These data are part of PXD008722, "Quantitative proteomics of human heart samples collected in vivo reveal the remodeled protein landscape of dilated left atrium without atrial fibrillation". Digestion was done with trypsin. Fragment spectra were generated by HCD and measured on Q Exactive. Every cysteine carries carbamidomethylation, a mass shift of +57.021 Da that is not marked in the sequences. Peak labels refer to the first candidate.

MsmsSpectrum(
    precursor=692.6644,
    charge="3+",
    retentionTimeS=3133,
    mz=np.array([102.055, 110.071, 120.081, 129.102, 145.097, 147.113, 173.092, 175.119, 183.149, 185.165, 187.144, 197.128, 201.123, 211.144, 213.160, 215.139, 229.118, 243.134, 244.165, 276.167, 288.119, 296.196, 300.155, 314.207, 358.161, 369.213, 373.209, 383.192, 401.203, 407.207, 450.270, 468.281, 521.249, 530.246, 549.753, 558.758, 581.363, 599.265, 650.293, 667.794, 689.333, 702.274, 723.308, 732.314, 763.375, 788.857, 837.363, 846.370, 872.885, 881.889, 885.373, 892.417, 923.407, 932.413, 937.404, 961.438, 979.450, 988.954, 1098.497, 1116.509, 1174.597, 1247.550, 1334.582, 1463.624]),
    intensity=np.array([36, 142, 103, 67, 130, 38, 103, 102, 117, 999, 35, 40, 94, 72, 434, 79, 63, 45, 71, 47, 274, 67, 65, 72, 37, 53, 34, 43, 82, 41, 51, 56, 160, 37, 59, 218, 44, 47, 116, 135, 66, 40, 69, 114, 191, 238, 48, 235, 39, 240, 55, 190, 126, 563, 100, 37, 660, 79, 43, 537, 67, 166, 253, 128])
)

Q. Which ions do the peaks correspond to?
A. 175.12 (y1); 276.17 (y2); 407.21 (y3); 521.25 (y4); 650.29 (y5); 763.38 (y6); 892.42 (y7); 979.45 (y8); 1116.51 (y9); 558.76 (y9^2); 1247.55 (y10); 1334.58 (y11); 667.79 (y11^2); 1463.62 (y12); 732.31 (y12^2); 788.86 (y13^2); 846.37 (y14^2); 881.89 (y15^2); 932.41 (y16^2); 988.95 (y17^2); 213.16 (b2); 314.21 (b3); 961.44 (y8-H2O); 1098.50 (y9-H2O); 549.75 (y9-H2O^2); 723.31 (y12-H2O^2); 837.36 (y14-H2O^2); 872.89 (y15-H2O^2); 923.41 (y16-H2O^2); 296.20 (b3-H2O); 185.17 (a2); 145.10 (internal TA-CO); 173.09 (internal TA); 187.14 (internal LT-CO); 197.13 (internal LT-H2O); 201.12 (internal DL-CO); 215.14 (internal LT); 229.12 (internal DL); 243.13 (internal LE); 288.12 (internal TAD); 300.16 (internal ADL); 358.16 (internal DLE); 401.20 (internal LTAD); 102.06 (E immonium); 110.07 (H immonium)

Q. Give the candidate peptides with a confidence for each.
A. VLTADLESMHSELENMTR (99%)

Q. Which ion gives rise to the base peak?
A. For m/z 185.165, the assignment is a2: the first 2 residues (VL), charge 1+, minus CO.

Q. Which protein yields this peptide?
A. Unconventional myosin-XVIIIb (MYO18B, Q8IUG5), residues 1856 to 1873.